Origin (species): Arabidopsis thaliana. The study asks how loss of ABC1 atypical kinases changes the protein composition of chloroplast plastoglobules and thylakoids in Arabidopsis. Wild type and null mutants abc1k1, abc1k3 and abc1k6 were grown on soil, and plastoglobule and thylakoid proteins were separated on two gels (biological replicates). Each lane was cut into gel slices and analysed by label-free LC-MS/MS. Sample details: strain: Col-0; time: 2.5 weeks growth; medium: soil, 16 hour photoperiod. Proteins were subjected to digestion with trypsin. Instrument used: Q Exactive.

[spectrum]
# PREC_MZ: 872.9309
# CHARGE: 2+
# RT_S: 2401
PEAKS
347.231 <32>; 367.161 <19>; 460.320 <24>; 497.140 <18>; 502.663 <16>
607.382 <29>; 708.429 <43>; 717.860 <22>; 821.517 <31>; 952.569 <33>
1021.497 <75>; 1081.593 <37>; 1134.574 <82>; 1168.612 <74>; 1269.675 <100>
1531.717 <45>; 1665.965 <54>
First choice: VNDM[Oxidation]TSEMITFLSIK [99%]
Formula: C75H125N17O26S2
Precursor error: +2.8 ppm
Share of listed intensity explained: 61%
Bonds covered: 10 of 14
Precursor neutral mass: 1743.847 Da
Order taken from the database: V1-N2, D3-M4, S13-K15
Explained peaks:
y3+ 347.23
y4+ 460.32
y5+ 607.38
y6+ 708.43
y7+ 821.52
y8+ 952.57
y9+ 1081.59
y10+ 1168.61
y11+ 1269.68
y13+ 1531.72